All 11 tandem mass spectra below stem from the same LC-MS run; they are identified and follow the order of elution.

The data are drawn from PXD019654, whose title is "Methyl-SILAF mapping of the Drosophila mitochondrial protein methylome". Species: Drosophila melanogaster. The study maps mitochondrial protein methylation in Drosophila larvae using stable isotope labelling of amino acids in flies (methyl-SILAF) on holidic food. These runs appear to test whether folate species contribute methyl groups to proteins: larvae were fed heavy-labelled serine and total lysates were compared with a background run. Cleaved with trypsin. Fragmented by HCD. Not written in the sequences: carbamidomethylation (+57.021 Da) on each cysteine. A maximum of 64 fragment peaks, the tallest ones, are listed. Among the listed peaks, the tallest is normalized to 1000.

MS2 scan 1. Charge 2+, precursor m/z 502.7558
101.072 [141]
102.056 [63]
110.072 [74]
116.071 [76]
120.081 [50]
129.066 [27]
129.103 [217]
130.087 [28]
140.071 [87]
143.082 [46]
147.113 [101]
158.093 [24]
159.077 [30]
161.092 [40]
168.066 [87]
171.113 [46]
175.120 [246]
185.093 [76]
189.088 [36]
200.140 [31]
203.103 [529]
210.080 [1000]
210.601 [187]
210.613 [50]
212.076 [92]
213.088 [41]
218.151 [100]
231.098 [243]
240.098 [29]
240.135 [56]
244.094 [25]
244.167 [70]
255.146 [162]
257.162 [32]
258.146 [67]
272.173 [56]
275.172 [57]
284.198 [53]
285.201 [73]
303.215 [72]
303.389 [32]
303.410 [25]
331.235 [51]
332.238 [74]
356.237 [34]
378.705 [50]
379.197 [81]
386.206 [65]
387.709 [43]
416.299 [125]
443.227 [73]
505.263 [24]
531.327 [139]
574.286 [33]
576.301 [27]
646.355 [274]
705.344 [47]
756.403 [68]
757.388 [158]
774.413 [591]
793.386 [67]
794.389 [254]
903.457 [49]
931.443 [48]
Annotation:
- y1 +R, 175.120
- y2 +K, 303.215
- y3 +I, 416.299
- y4 +D, 531.327
- y5 +D, 646.355
- y6 +Q, 774.413
- y6^2, 387.709
- y7 +E, 903.457
- b2 +TE, 231.098
- y1-17, 158.093
- y4-18^2, 257.162
- y6-18, 756.403
- y6-17, 757.388
- y6-18^2, 378.705
- y6-17^2, 379.197
- y7-18^2, 443.227
- b2-18, 213.088
- a2, 203.103
- internal QD, 244.094
- immonium Q, 101.072
- immonium E, 102.056
Peptide: TEQDDIKR (0.99)
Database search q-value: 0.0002 | Protein match: BcDNA.GH08312 (Sap-r, Q9Y125) | Order taken from the database: none

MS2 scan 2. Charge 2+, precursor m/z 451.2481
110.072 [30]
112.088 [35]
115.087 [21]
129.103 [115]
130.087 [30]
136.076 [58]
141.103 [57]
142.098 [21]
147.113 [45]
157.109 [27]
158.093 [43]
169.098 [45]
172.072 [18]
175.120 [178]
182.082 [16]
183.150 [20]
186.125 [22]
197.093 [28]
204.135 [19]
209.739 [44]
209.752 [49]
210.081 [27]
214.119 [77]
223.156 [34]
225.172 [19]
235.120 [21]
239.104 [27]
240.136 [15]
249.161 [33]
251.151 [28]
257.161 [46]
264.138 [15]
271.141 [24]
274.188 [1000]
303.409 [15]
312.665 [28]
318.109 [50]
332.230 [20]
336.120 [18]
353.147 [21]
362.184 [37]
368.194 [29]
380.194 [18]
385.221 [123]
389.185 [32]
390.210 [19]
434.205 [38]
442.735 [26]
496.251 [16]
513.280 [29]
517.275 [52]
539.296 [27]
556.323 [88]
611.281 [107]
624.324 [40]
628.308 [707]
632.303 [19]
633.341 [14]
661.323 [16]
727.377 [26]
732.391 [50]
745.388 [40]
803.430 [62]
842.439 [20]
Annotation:
- y1 +R, 175.120
- y2 +V, 274.188
- y4 +QD, 517.275
- y5 +D, 632.303
- y6 +L, 745.388
- b3 +RLD, 385.221
- b4 +Q, 513.280
- b5 +D, 628.308
- b6 +V, 727.377
- y1-18, 157.109
- y1-17, 158.093
- y2-17, 257.161
- b3-17, 368.194
- b4-17, 496.251
- b5-17, 611.281
- prec-17^2, 442.735
- immonium R-17, 112.088
Peptide: RLDQDVR (0.99)
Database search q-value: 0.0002 | Protein match: Leucine-rich PPR motif-containing protein, mitochondrial (bsf, Q9VJ86) | Order taken from the database: none

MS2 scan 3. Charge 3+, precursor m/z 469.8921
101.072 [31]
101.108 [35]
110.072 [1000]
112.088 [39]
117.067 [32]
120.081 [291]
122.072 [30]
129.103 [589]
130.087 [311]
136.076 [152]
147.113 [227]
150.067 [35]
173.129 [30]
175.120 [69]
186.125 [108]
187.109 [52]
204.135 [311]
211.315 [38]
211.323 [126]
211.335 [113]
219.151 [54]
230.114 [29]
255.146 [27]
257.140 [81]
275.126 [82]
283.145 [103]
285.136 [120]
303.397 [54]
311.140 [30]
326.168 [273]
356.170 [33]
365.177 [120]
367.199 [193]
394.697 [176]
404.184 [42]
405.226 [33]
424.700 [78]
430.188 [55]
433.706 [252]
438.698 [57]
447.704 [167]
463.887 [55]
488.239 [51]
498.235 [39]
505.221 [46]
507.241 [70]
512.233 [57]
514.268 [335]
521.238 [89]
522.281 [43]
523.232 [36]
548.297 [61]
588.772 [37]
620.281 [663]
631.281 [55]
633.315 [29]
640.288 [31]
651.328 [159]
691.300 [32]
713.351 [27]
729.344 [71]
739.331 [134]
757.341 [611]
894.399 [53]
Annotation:
- y1 +K, 147.113
- y2 +G, 204.135
- y3 +Y, 367.199
- y4 +F, 514.268
- y5 +H, 651.328
- y5^2, 326.168
- y6^2 +H, 394.697
- b6, 620.281
- b7 +H, 757.341
- b8 +H, 894.399
- b8^2, 447.704
- b9^2 +F, 521.238
- b11^2 +YG, 631.281
- y1-18, 129.103
- y1-17, 130.087
- y2-18, 186.125
- y2-17, 187.109
- b7-18, 739.331
- b8-18^2, 438.698
- b9-18^2, 512.233
- a2, 117.067
- a7, 729.344
- prec-18^3, 463.887
- internal HF-28, 257.140
- internal HH, 275.126
- internal FY-28, 283.145
- internal HF, 285.136
- internal FY, 311.140
- internal HFYG, 505.221
- immonium K, 101.108
- immonium H, 110.072
- immonium R-17, 112.088
- immonium F, 120.081
- immonium Y, 136.076
Peptide: GSFRGDHHFYGK (0.99)
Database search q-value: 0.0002 | Order taken from the database: G1-D6

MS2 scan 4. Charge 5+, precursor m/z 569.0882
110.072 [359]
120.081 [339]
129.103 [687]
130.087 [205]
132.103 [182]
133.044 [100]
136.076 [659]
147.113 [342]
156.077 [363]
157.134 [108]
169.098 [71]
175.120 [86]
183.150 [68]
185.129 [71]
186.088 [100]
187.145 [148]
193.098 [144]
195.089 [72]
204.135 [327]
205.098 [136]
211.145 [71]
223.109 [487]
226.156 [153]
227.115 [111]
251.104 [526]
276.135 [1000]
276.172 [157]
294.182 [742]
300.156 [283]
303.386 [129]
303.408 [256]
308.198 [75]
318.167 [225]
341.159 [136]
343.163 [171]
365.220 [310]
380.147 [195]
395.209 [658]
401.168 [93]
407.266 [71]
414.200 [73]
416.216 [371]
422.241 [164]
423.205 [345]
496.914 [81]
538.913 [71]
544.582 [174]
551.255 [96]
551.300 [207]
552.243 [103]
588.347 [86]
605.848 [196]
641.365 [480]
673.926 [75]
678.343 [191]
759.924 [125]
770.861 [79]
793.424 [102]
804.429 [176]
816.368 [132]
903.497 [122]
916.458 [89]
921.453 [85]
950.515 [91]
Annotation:
- y1 +K, 147.113
- y2 +G, 204.135
- y4 +PD, 416.216
- y6 +PK, 641.365
- y7 +Y, 804.429
- y8 +V, 903.497
- y11^2 +PPI, 605.848
- b2 +HG, 195.089
- b7^2, 401.168
- b15^2, 816.368
- b15^3, 544.582
- y1-18, 129.103
- y1-17, 130.087
- internal PPI, 308.198
- internal PASS, 343.163
- internal PPIV, 407.266
- immonium H, 110.072
- immonium C(cam), 133.044
- immonium Y, 136.076
Peptide: HGPQDHESLKPASSCPPIVYPKPDGK (0.90)
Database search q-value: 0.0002 | Protein match: Electron transfer flavoprotein-ubiquinone oxidoreductase (Etf-QO, Q7JWF1) | Order taken from the database: H1-G2, P3-E7, S8-C15, P16-I18, P21-K22, P23-D24

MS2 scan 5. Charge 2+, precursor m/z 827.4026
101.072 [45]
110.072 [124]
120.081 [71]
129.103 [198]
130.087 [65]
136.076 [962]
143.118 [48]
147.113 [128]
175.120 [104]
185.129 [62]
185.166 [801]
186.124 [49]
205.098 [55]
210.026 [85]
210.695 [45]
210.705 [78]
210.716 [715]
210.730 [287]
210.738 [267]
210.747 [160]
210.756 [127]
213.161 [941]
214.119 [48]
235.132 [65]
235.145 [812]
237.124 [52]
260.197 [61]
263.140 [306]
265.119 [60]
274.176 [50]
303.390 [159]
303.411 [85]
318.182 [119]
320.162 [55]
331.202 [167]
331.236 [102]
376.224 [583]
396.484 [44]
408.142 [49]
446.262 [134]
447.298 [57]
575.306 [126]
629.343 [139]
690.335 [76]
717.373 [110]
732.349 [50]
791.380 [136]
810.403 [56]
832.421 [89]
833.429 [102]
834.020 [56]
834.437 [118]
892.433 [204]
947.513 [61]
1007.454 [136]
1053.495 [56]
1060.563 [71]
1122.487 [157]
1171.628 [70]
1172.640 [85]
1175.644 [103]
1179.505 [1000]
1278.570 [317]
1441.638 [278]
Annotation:
- y1 +K, 147.113
- y2 +I, 260.197
- y3 +A, 331.236
- y4 +D, 446.262
- y5 +E, 575.306
- y6 +D, 690.335
- y7 +T, 791.380
- y8 +T, 892.433
- y9 +D, 1007.454
- y10 +D, 1122.487
- y11 +G, 1179.505
- y12 +V, 1278.570
- y13 +Y, 1441.638
- b2 +IV, 213.161
- b3 +Y, 376.224
- y1-18, 129.103
- y1-17, 130.087
- a2, 185.166
- internal AI, 185.129
- internal VY-28, 235.145
- internal VY, 263.140
- internal YVG, 320.162
- immonium Y, 136.076
Peptide: IVYVGDDTTDEDAIK (0.99)
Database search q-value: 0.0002 | Protein match: Trehalose 6-phosphate phosphatase (Tppl, Q9VM18) | Order taken from the database: I1-V2

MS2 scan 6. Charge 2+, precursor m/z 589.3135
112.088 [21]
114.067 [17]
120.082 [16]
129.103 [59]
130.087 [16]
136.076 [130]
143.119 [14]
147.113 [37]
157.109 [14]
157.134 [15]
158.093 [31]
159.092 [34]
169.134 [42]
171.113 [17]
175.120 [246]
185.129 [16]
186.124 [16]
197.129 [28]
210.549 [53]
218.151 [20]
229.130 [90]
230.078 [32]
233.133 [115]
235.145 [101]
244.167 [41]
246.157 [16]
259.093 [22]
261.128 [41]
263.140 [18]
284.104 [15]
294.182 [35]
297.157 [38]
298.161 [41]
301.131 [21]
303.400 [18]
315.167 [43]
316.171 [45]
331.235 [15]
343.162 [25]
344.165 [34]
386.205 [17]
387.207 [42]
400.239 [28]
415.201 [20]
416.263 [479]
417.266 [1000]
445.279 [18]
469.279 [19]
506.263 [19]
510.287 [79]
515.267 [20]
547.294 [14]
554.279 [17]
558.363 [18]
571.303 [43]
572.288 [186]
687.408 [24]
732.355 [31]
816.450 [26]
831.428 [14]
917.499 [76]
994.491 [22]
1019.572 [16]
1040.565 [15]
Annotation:
- y1 +K, 147.113
- y2 +A, 218.151
- y3 +L, 331.235
- y4 +N, 445.279
- y5 +L, 558.363
- y6 +E, 687.408
- y7 +E, 816.450
- y8 +T, 917.499
- b2 +M(+15.99)L, 261.128
- y1-18, 129.103
- y1-17, 130.087
- b2-64, 197.129
- b3-18, 344.165
- a2, 233.133
Peptide: M(+15.99)LTEELNLAK (0.90)
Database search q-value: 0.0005 | Protein match: Catalase (Cat, P17336) | Order taken from the database: M1-L2

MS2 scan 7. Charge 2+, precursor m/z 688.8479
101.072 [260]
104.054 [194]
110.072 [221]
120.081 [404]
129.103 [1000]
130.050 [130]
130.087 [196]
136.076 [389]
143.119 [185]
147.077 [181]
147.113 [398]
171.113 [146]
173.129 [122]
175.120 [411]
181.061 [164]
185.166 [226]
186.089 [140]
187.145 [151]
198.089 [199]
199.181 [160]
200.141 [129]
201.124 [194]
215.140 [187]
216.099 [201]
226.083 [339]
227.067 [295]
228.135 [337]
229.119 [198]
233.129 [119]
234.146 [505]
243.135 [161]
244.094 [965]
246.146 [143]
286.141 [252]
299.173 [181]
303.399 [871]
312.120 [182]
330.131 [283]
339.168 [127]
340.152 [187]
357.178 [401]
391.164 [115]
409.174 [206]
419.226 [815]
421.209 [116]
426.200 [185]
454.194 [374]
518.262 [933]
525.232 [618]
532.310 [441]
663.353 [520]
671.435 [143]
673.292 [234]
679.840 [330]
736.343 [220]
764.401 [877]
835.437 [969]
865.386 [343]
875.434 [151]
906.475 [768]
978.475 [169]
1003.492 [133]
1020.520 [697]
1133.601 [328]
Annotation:
- y1 +K, 147.113
- y2 +S, 234.146
- y4 +GQ, 419.226
- y5 +L, 532.310
- y6 +M, 663.353
- y7 +T, 764.401
- y8 +A, 835.437
- y9 +A, 906.475
- y10 +N, 1020.520
- y11 +L, 1133.601
- b2 +QD, 244.094
- b3 +L, 357.178
- y1-18, 129.103
- y1-17, 130.087
- y10-17, 1003.492
- b2-18, 226.083
- b2-17, 227.067
- b3-18, 339.168
- b3-17, 340.152
- b4-17, 454.194
- b5-17, 525.232
- a1, 101.072
- a2, 216.099
- prec-18^2, 679.840
- internal LG-28, 143.119
- internal LG, 171.113
- internal NA, 186.089
- internal LN-28, 200.141
- internal DL-28, 201.124
- internal LN, 228.135
- internal DL, 229.119
- internal LNA, 299.173
- immonium M, 104.054
Peptide: QDLNAATMLGQSK (0.99)
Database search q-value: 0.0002 | Protein match: Multifunctional fusion protein (P5CDh1, Q8T3P0) | Order taken from the database: Q1-D2, G10-Q11

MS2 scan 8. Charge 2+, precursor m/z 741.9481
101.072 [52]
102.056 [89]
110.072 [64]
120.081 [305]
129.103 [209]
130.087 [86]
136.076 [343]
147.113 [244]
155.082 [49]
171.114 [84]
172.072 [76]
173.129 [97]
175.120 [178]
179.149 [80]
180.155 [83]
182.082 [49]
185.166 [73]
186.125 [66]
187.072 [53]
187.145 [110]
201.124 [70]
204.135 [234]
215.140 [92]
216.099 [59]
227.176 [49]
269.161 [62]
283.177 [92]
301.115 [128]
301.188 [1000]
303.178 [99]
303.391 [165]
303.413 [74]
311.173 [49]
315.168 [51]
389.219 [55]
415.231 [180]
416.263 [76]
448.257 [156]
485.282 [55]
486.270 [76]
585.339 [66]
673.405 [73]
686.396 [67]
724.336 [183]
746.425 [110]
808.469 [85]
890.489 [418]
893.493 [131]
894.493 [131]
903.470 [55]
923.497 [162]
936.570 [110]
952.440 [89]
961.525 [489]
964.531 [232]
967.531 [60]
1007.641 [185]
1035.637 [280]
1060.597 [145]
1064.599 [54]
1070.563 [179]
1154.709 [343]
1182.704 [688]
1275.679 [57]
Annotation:
- y1 +K, 147.113
- y2 +G, 204.135
- y3 +P, 301.188
- y4 +F, 448.257
- b2 +TL, 215.140
- b9, 936.570
- b10 +V, 1035.637
- b11 +F, 1182.704
- y1-18, 129.103
- y1-17, 130.087
- y2-18, 186.125
- y3-18, 283.177
- a2, 187.145
- a10, 1007.641
- a11, 1154.709
- internal PALGVF, 585.339
- immonium F, 120.081
Peptide: TLINRPALGVFPGK (0.90)
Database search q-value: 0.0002 | Order taken from the database: T1-L2, I3-G9

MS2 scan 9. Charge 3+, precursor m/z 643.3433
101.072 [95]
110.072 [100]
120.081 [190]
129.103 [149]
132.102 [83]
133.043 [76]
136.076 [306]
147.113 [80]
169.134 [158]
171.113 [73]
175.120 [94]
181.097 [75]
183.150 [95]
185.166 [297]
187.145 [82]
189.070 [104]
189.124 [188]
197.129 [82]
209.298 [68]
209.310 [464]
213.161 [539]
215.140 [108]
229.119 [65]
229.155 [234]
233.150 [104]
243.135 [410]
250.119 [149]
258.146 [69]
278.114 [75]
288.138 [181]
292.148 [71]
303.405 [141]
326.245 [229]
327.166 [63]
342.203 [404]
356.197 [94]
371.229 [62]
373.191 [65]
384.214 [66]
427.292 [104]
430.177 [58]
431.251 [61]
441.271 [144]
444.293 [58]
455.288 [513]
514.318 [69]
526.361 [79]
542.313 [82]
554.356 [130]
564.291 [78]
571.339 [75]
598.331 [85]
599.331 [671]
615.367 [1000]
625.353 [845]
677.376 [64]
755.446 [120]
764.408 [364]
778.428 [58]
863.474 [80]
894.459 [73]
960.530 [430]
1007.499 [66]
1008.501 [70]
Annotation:
- y1 +R, 175.120
- y5, 564.291
- y6 +L, 677.376
- y7 +S, 764.408
- y8 +V, 863.474
- y9 +P, 960.530
- b2 +VI, 213.161
- b3 +C, 373.191
- a2, 185.166
- immonium Q, 101.072
- immonium F, 120.081
- immonium C(cam), 133.043
Peptide: VICPTAPTQPVSLNAGFR (0.90)
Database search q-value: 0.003 | Order taken from the database: V1-I2, P4-Q9, N14-F17

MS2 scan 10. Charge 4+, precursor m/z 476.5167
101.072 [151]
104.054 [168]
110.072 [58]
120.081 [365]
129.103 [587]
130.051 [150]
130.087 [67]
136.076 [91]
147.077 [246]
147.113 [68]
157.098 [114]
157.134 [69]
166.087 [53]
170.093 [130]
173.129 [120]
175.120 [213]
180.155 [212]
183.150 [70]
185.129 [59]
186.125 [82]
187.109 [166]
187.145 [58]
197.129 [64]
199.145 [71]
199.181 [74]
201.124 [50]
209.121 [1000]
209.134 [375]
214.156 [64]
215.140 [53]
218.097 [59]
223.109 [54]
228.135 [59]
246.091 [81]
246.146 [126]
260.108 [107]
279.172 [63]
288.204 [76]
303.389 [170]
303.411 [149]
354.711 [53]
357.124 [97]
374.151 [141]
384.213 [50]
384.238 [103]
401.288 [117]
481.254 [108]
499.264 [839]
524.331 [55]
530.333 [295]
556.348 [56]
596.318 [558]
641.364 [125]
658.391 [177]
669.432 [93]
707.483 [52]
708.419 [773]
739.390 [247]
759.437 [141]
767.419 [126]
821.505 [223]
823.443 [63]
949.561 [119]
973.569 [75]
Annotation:
- y1 +R, 175.120
- y4 +HLV, 524.331
- y6 +PS, 708.419
- y6^2, 354.711
- y7 +L, 821.505
- y8 +Q, 949.561
- b3 +RIN, 384.238
- b4 +D, 499.264
- b5 +P, 596.318
- b7 +LN, 823.443
- b4-18, 481.254
- internal NMQ, 374.151
- immonium Q, 101.072
- immonium M, 104.054
- immonium H, 110.072
Peptide: RINDPLNMQLPSHLVR (0.99)
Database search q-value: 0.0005 | Protein match: Calcium uniporter protein, mitochondrial (MCU, Q8IQ70) | Order taken from the database: R1-N3, L6-N7, P11-S12, H13-V15

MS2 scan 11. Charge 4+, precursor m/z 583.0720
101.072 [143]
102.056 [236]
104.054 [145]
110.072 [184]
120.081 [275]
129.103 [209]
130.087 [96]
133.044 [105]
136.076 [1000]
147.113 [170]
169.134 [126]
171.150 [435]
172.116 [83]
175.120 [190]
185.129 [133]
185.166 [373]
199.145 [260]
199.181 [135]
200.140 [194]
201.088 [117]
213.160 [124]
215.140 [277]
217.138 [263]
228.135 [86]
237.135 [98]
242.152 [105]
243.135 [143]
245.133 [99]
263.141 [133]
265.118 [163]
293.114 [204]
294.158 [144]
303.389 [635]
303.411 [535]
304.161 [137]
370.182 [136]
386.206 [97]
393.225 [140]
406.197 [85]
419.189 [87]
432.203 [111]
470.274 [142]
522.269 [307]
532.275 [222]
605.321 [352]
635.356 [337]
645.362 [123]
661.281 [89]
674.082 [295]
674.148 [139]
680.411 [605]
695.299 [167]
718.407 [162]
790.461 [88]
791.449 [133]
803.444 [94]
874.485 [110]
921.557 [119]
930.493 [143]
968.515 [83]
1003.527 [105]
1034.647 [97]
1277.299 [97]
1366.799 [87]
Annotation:
- y1 +K, 147.113
- y4 +HVS, 470.274
- y6 +PI, 680.411
- y8 +LQ, 921.557
- y9 +L, 1034.647
- b3 +GVH, 294.158
- b4 +V, 393.225
- b5 +E, 522.269
- b6 +I, 635.356
- b8 +PA, 803.444
- b9 +A, 874.485
- b10 +E, 1003.527
- b17^2, 930.493
- y1-17, 130.087
- y7-18, 790.461
- y7-17, 791.449
- a2, 129.103
- internal YEL, 406.197
- internal PAAEYE, 661.281
- immonium Q, 101.072
- immonium E, 102.056
- immonium H, 110.072
- immonium Y, 136.076
Peptide: GVHVEIPAAEYELLQPIHVSK (0.99)
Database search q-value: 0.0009 | Protein match: Electron transfer flavoprotein subunit beta (Etfb, Q8MR58) | Order taken from the database: G1-H3, P7-A8, Y11-E12, L14-Q15, P16-I17, H18-S20